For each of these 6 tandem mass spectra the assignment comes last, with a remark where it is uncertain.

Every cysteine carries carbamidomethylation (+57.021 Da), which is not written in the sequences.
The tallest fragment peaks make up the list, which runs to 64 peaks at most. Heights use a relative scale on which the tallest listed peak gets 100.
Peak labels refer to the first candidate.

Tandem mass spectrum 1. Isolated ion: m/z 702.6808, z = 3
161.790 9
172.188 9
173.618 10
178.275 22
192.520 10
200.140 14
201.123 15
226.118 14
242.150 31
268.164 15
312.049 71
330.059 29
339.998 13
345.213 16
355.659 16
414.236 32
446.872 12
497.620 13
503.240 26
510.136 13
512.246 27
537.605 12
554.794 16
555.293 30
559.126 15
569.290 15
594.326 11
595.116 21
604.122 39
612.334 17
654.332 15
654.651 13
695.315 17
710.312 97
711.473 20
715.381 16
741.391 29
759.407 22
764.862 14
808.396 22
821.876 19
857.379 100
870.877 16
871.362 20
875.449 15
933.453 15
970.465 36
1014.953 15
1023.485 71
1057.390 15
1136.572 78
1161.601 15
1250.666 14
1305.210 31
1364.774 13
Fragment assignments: 857.379 = y7; 710.312 = y6; 1136.572 = b10; 1023.485 = b9; 970.465 = y8; 414.236 = y4-98; 242.150 = b2; 512.246 = b9^2; 503.240 = b9-18^2; 759.407 = y7-98; 808.396 = b7; 612.334 = y6-98; 695.315 = b6; 345.213 = y3; 355.659 = y6^2
Peptide candidates:
  IQNSDHITNIIFPTS(+79.97)PTK (0.95)

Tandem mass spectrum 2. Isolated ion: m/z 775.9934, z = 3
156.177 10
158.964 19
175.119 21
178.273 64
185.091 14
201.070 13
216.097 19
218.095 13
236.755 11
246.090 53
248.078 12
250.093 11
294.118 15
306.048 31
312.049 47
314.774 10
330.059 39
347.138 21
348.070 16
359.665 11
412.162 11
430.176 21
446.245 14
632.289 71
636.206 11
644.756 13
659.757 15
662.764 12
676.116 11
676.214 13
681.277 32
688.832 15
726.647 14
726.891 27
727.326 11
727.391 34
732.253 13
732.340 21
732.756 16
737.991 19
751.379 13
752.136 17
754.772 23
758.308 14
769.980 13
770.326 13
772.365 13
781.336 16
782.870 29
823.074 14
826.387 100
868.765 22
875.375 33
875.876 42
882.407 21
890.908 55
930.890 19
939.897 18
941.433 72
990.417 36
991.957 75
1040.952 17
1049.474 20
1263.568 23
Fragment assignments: 826.387 = y16-98^2; 991.957 = y19-98^2; 941.433 = y18-98^2; 890.908 = y17-98^2; 246.090 = b2; 875.876 = y16^2+i; 990.417 = y18^2; 875.375 = y16^2; 681.277 = y12^2; 782.870 = y15-98^2; 1263.568 = y12-98; 732.340 = y14-98^2; 175.119 = y1; 430.176 = b4-18; 347.138 = b3; 930.890 = y17-18^2; 216.097 = int. NT; 939.897 = y17^2; 1040.952 = y19^2; 781.336 = y14^2; 688.832 = y13-98^2; 446.245 = y3; 185.091 = int. PS; 218.095 = a2
Peptide candidates:
  MNTTESTSLPSGYAS(+79.97)SADRDR (0.35)
  MNTTESTSLPSGYASS(+79.97)ADRDR (0.30)
  MNTTESTSLPS(+79.97)GYASSADRDR (0.30)

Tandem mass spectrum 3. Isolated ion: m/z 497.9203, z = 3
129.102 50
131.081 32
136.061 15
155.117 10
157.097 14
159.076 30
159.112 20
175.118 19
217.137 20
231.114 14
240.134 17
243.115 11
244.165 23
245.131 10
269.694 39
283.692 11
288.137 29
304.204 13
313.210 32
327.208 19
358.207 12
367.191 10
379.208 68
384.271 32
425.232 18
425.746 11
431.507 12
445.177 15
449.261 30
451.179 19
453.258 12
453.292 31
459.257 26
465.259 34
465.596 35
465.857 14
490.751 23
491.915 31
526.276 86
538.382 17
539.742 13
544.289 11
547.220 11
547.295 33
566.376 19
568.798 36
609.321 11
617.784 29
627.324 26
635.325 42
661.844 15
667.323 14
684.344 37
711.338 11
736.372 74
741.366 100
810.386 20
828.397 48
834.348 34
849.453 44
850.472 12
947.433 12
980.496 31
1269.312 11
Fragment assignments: 741.366 = y7; 526.276 = y4; 379.208 = y3; 828.397 = y8; 684.344 = y6; 465.596 = precursor-98^3+i; 465.259 = precursor-98^3; 384.271 = b3; 453.292 = b4-98; 491.915 = precursor-18^3; 627.324 = y5; 810.386 = y8-18; 566.376 = b5-98; 175.118 = y1; 327.208 = b6-98^2; 667.323 = y6-17; 283.692 = b5-98^2; 367.191 = b6-18^2
Peptide candidates:
  VRKS(+79.97)ISGGTFGFR (0.98)

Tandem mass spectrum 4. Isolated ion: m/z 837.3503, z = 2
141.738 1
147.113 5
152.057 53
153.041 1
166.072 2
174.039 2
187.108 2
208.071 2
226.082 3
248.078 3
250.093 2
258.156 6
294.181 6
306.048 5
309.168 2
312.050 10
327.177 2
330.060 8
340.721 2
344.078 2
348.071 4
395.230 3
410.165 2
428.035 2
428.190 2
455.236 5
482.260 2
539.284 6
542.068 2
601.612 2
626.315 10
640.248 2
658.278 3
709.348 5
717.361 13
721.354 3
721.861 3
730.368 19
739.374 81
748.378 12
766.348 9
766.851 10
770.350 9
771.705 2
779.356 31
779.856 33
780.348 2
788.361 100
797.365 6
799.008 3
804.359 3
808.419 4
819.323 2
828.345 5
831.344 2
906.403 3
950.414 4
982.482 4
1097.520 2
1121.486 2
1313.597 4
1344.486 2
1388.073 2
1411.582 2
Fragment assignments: 788.361 = precursor-98^2; 626.315 = y6; 258.156 = b2; 294.181 = y2; 539.284 = y5; 828.345 = precursor-18^2; 147.113 = y1; 455.236 = b4-98; 808.419 = y8-98; 950.414 = b8-98; 906.403 = y8; 395.230 = y3; 1121.486 = y10; 327.177 = b3-98; 640.248 = b5; 482.260 = y4
Peptide candidates:
  RTS(+79.97)QSQS(+79.97)LSGSTFK (0.90)
  RT(+79.97)SQSQS(+79.97)LSGSTFK (0.05)

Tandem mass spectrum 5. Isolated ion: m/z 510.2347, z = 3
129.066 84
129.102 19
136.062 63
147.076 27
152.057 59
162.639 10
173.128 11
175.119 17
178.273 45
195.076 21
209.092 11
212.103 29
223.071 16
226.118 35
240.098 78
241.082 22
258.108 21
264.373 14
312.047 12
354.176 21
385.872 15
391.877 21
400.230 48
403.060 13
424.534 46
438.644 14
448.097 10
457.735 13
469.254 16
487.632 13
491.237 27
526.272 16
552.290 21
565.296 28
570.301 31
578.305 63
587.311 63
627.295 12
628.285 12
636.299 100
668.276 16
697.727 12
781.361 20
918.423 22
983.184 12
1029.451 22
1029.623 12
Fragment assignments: 636.299 = y10^2; 240.098 = b2-18; 587.311 = y10-98^2; 400.230 = y3; 424.534 = y10^3; 570.301 = y5-98; 491.237 = int. PQQH; 241.082 = b2-17; 1029.451 = y8-17; 918.423 = y7; 258.108 = b2; 354.176 = int. QPQ; 781.361 = y6; 175.119 = y1; 668.276 = y5; 469.254 = y4-98; 627.295 = y10-18^2
Peptide candidates:
  EQPQQHITS(+79.97)PQR (0.95)

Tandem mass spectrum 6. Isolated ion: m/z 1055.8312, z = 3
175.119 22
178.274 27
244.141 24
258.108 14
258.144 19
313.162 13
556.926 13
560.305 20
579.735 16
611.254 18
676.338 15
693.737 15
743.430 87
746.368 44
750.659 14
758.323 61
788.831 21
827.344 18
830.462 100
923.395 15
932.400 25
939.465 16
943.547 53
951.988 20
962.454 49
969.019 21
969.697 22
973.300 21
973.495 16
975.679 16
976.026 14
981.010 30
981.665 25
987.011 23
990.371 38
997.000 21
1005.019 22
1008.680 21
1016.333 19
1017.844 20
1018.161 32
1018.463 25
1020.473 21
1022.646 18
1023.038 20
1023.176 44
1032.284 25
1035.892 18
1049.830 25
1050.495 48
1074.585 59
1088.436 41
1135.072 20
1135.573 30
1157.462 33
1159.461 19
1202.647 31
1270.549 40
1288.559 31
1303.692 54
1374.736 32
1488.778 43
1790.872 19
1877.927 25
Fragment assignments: 830.462 = y7; 743.430 = y6; 758.323 = b6; 1074.585 = y9; 1303.692 = y11; 943.547 = y8; 1023.176 = precursor-98^3; 1488.778 = y13; 1088.436 = b9; 1270.549 = b11-18; 1157.462 = b10-18; 1374.736 = y12; 1288.559 = b11; 1202.647 = y10; 1049.830 = precursor-18^3; 1877.927 = y17; 244.141 = b2; 987.011 = y18-18^2; 788.831 = b14^2; 827.344 = b7-18; 611.254 = b5; 939.465 = y17^2; 923.395 = b17-17^2; 313.162 = b3-98
Peptide candidates:
  RSS(+79.97)SLFSNESISNSTNATQMLSPEEIKK (0.55)
  RS(+79.97)SSLFSNESISNSTNATQMLSPEEIKK (0.25)
  RSSS(+79.97)LFSNESISNSTNATQMLSPEEIKK (0.20)

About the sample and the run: The study's record names Saccharomyces cerevisiae and Homo sapiens. Instrument used: Orbitrap Fusion Lumos.